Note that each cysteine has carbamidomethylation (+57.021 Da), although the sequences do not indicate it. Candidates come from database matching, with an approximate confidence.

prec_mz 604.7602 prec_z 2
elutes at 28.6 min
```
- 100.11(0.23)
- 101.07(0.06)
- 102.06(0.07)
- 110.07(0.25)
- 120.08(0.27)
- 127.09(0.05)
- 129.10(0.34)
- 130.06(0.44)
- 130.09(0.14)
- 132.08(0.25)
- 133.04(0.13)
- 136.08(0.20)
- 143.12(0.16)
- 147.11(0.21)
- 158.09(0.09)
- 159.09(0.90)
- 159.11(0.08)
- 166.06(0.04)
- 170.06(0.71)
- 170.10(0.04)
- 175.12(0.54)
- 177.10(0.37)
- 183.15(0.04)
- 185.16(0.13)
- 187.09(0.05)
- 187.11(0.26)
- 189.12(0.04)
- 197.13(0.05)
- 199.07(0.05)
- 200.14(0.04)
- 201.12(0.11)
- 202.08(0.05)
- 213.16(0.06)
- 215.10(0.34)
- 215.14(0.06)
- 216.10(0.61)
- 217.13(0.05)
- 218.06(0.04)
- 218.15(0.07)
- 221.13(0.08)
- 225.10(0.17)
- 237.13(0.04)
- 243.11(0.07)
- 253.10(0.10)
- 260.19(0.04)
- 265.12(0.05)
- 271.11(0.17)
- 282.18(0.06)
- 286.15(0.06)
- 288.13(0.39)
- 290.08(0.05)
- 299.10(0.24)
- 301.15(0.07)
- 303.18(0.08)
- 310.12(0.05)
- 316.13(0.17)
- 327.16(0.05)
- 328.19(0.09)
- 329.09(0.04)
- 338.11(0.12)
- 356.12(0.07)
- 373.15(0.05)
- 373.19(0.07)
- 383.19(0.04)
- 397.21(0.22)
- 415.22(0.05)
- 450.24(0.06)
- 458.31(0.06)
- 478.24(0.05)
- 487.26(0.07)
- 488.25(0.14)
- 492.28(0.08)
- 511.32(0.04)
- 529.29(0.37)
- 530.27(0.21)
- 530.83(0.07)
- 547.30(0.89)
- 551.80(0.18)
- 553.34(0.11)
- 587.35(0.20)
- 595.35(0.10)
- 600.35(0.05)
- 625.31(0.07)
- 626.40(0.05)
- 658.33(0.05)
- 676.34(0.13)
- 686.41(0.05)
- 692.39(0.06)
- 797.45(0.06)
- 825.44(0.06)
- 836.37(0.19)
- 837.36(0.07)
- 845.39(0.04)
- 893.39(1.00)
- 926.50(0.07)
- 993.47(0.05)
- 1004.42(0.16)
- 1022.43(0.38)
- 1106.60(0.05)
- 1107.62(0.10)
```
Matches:
1. WEGCEPFQR [0.99]
Modifications: only the fixed ones
Formula: C53H73N15O16S
Share of listed intensity explained: 40%
Fragment assignments:
* 101.07 = Imm-Q
* 102.06 = Imm-E
* 120.08 = Imm-F
* 133.04 = Imm-C(cam)
* 158.09 = y1-NH3
* 159.09 = Imm-W
* 175.12 = y1
* 286.15 = y2-NH3
* 288.13 = a2
* 303.18 = y2
* 316.13 = b2
* 373.15 = b3
* 450.24 = y3
* 529.29 = y4-H2O
* 530.27 = y4-NH3
* 547.30 = y4
* 658.33 = y5-H2O
* 676.34 = y5
* 836.37 = y6
* 893.39 = y7
* 1004.42 = y8-H2O
* 1022.43 = y8

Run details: The analysed material came from Homo sapiens. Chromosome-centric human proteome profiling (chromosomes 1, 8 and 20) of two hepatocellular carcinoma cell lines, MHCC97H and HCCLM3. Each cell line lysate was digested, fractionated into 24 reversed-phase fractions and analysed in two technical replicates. Fragmentation method: HCD.